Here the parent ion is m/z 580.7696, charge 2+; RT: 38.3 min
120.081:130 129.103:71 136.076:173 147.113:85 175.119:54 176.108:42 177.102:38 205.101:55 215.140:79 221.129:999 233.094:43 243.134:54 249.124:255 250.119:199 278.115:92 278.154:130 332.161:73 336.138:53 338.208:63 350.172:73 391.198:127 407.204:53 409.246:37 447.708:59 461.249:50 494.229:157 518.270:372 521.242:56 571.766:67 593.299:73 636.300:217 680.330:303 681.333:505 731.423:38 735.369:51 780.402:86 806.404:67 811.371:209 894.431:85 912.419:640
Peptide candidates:
* TFTMSVSEMK [99%]
Mods: none
Chemical formula: C49H81N11O17S2
Calculated monoisotopic mass: 1159.5253 Da
Share of listed intensity explained: 58%
Cleavages seen: 7 of 9
Source protein: Rho GTPase-activating protein 42 (ARHGAP42, A6NI28)
Residues: 297-306
Taxon: Homo sapiens
Peak annotations:
ion	m/z
a2	221.129
y8	912.419
y6	680.330
b2	249.124
y7	811.371
y4	494.229
y2	278.154
immonium F	120.081
y1	147.113
y5	593.299
b3	350.172
b3-H2O	332.161
y1-H2O	129.103
p-H2O++	571.766
y8-H2O++	447.708
y9-H2O++	521.242
int. TM-CO	205.101
int. TM	233.094

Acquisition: Sampled organism(s): Homo sapiens. enzyme=trypsin. Frag. method: HCD.